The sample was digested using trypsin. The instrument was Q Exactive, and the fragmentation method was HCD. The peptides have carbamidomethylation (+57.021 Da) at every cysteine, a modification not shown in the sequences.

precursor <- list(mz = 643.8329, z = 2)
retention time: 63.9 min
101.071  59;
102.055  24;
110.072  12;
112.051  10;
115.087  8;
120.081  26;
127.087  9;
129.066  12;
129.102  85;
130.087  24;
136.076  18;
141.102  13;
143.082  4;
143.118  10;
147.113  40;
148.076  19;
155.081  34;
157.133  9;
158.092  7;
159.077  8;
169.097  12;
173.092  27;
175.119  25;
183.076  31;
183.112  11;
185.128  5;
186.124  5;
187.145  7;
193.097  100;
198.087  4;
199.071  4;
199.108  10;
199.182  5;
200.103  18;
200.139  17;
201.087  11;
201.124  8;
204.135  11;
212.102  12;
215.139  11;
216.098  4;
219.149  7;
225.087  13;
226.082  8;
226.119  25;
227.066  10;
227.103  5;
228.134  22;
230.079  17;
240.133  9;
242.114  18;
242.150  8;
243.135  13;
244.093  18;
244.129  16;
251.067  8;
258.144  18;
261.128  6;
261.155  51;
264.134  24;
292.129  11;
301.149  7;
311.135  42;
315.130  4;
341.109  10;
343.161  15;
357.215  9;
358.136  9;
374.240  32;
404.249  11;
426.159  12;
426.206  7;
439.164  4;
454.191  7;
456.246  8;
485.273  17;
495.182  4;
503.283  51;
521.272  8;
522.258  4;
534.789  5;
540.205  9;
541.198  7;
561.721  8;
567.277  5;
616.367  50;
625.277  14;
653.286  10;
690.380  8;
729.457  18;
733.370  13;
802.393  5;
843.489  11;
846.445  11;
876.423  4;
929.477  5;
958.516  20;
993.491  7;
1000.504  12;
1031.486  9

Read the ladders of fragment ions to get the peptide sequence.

In neutral form, the 2+ precursor at m/z 643.8329 has a mass of 1285.651 Da.

y-ion series, C-terminus onward, starting at 19.018 (water plus a proton):
y1 147.113: +128.095 = K
y2 261.155: +114.042 = N
y3 374.240: +113.085 = L/I
y4 503.283: +129.043 = E
y5 616.367: +113.084 = L/I
y6 729.457: +113.090 = L/I
y7 843.489: +114.032 = N
y8 958.516: +115.027 = D
MH+ minus the last y ion: 328.14 = an open gap

Result: <328.14>DNLLELNK, incomplete where a mass is shown. Mass does not tell L from I, so L stands for either.

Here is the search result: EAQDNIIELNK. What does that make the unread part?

EAQ accounts for the 328.14 gap (calc. 328.138).
The peptide's calculated mass is 1285.651 Da.

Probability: 0.99
Peaks accounted for:
- imm Q, 101.071
- a(1), 102.055
- y(1)-H2O, 129.102
- y(1)-NH3, 130.087
- y(1), 147.113
- a(2), 173.092
- b(2)-H2O, 183.076
- b(2), 201.087
- y(2)-NH3, 244.129
- y(2), 261.155
- a(3), 301.149
- b(3)-H2O, 311.135
- internal AQD, 315.130
- internal DNI, 343.161
- y(3)-NH3, 357.215
- internal QDN, 358.136
- y(3), 374.240
- b(4)-H2O, 426.159
- internal DNII, 456.246
- y(4)-H2O, 485.273
- y(4), 503.283
- y(9)-H2O(2+), 534.789
- b(5)-H2O, 540.205
- y(5), 616.367
- b(6)-H2O, 653.286
- y(6), 729.457
- y(7), 843.489
- y(8), 958.516